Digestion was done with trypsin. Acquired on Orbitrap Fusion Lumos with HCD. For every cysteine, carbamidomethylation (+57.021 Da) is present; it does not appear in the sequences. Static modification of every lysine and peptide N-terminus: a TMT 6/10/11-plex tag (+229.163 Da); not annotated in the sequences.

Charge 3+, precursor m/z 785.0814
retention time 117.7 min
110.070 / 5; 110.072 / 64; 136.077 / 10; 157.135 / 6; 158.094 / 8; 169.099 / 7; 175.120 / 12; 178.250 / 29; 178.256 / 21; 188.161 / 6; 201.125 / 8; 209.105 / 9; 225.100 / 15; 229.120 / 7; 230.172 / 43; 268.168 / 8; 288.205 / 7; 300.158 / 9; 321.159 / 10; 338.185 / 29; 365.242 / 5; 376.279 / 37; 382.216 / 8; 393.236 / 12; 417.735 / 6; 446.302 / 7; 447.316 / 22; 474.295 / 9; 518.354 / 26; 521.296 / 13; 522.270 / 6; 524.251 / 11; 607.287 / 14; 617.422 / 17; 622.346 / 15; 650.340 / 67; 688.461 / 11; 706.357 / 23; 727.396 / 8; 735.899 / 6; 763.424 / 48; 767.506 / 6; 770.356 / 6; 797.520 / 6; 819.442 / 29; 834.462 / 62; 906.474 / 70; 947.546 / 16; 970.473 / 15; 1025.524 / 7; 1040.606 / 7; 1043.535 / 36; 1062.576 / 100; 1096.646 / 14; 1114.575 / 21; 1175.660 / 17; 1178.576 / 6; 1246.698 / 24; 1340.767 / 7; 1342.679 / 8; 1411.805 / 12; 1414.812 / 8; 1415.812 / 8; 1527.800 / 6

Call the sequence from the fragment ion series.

From precursor m/z 785.0814 and charge 3+, the neutral mass comes to 2352.222 Da.

The y ladder begins at 19.018 (water plus a proton) and is read from the C-terminus:
y1 175.120: +156.102 = R
y2 338.185: +163.065 = Y
y? 524.251: +186.066 = a gap that may be W, or A + D, or E + G (this step gives no order)
y? 770.356: +246.105 = a gap that may be M(+15.99) + V (this step gives no order)
y? 970.473: +200.117 = a gap that may be L/I + S, or T + V (this step gives no order)
y? 1178.576: +208.103 = a gap that may be A + H (this step gives no order)
The gap from the last y ion to the whole peptide (MH+) is 1174.65, which corresponds to a gap, left open

b-ion series, N-terminus onward, starting at 1.007 (a proton):
b1 393.236: +392.229 = Y with the terminal +229.16
b2 521.296: +128.060 = Q
b3 650.340: +129.044 = E
b4 763.424: +113.084 = L/I
b5 834.462: +71.038 = A
b6 947.546: +113.084 = L/I
b7 1062.576: +115.030 = D
b8 1175.660: +113.084 = L/I
b9 1246.698: +71.038 = A

Given the precursor mass, the b ion at 1246.698 and the y ion at 970.473 break bonds that are 137.07 apart: H

Partial sequence: YQELALDLAH[200.117 Da][246.105 Da][186.066 Da]YR. Mass does not tell L from I, so L stands for either.

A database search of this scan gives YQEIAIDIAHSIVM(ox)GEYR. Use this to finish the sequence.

The gap of 200.117 is SI, calculated 200.116.
The gap of 246.105 is VM(ox), calculated 246.104.
The gap of 186.066 is GE, calculated 186.064.
Total: 2352.199 Da calculated, 2352.222 Da from the precursor.

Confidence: near certain, 99%
Fragment ions: 1062.576 -> b(7), 906.474 -> y(8)-CH4SO, 650.340 -> b(3), 110.072 -> immonium H, 834.462 -> b(5), 763.424 -> b(4), 230.172 -> whole tag, 1043.535 -> y(9)-CH4SO, 338.185 -> y(2), 819.442 -> y(7)-CH4SO, 1246.698 -> b(9), 706.357 -> y(6)-CH4SO, 1114.575 -> y(10)-CH4SO, 1175.660 -> b(8), 947.546 -> b(6), 225.100 -> internal HS, 970.473 -> y(8), 622.346 -> a(3), 607.287 -> y(5)-CH4SO, 521.296 -> b(2), 393.236 -> b(1), 175.120 -> y(1), 524.251 -> y(4), 321.159 -> y(2)-NH3, 136.077 -> immonium Y, 300.158 -> internal AID, 209.105 -> internal AH, 158.094 -> y(1)-NH3, 201.125 -> internal SI, 1342.679 -> y(12)-CH4SO, 229.120 -> internal ID, 1178.576 -> y(10), 735.899 -> b(11)++, 770.356 -> y(6), 365.242 -> a(1)